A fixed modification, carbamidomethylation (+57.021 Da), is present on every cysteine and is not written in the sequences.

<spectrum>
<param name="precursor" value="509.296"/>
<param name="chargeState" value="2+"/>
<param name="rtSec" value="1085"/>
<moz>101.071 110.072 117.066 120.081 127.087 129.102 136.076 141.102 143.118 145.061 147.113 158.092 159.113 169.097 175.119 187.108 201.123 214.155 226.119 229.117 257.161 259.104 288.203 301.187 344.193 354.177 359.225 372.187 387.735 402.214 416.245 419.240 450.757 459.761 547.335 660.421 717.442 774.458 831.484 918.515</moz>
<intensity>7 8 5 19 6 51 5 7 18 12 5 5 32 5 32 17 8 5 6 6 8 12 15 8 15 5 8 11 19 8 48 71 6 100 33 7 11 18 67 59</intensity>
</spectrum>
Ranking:
1) VSGGGLKPFR (99%)
Chemical formula: C46H76N14O12
Intensity explained: 76%
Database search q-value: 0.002
Source protein: Large ribosomal subunit protein uL4 (rplD, A0A177N287)
Location: 57-66
Residues the ladder does not order: P8-F9
Peaks accounted for: int. SG-CO at 117.07; Imm-F at 120.08; int. SG at 145.06; y1-NH3 at 158.09; a2 at 159.11; b2-H2O at 169.10; y1 at 175.12; b2 at 187.11; b3-H2O at 226.12; int. SGGG at 259.10; y6^2 at 359.23; y7^2 at 387.74; y3-NH3 at 402.21; y8^2 at 416.25; y3 at 419.24; y9-H2O^2 at 450.76; y9^2 at 459.76; y4 at 547.34; y5 at 660.42; y6 at 717.44; y7 at 774.46; y8 at 831.48; y9 at 918.52

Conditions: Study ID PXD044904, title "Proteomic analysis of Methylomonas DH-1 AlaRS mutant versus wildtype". The sample was sourced from Methylomonas sp. Recorded for this sample: strain: DH-1; material: cells; medium: nitrate mineral salts medium with 20% methane. Peptides were generated by digestion with trypsin. MS2 spectra: HCD, acquired on Q Exactive Plus.